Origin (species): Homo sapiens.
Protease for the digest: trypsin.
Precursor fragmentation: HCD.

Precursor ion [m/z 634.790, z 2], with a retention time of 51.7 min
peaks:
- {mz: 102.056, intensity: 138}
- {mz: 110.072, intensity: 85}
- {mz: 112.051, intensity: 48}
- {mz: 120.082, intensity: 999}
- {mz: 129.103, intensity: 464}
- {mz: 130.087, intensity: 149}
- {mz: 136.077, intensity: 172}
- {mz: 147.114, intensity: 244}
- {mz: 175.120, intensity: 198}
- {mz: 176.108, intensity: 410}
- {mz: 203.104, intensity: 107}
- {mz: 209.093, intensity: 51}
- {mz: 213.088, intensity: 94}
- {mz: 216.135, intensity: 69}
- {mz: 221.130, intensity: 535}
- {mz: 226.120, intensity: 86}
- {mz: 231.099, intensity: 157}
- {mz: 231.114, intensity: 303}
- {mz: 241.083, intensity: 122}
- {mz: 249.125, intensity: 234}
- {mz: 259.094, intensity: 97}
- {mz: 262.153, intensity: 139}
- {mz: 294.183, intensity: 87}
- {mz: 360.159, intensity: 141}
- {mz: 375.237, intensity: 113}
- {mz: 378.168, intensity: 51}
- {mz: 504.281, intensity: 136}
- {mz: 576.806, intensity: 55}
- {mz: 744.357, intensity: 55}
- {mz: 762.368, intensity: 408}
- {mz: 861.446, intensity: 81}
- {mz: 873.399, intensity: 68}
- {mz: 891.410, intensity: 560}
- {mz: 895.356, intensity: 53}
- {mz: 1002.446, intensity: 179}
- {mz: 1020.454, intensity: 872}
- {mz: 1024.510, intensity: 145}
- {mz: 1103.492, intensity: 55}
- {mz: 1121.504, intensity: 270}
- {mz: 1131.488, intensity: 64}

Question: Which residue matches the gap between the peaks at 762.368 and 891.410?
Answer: Gap: 129.042 | Match: glutamate (E) | Residue mass: 129.043

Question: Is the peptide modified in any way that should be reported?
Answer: Yes, it carries deamidation on Q7.

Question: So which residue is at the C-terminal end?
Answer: Arginine (R)

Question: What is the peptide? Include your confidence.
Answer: FTEEEEQ[Deamidated]LSR, confident, 99%

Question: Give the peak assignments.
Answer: {"y1": 175.120, "y2": 262.153, "y3": 375.237, "y4": 504.281, "y6": 762.368, "y7": 891.410, "y8": 1020.454, "y9": 1121.504, "b2": 249.125, "b3": 378.168, "y6-H2O": 744.357, "y7-H2O": 873.399, "y8-H2O": 1002.446, "y9-H2O": 1103.492, "b2-H2O": 231.114, "b3-H2O": 360.159, "a2": 221.130, "int(TE-CO)": 203.104, "int(TE-H2O)": 213.088, "int(TE)": 231.099, "int(EE-H2O)": 241.083, "int(EE)": 259.094, "E immonium": 102.056, "F immonium": 120.082}

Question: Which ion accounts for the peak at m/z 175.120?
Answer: m/z 175.120 corresponds to y1, i.e. the last residue (R), charge 1+.

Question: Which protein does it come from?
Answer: Cocaine esterase (CES2, O00748), residues 476 to 485.

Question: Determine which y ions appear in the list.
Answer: y1, y2, y3, y4, y6, y7, y8 and y9.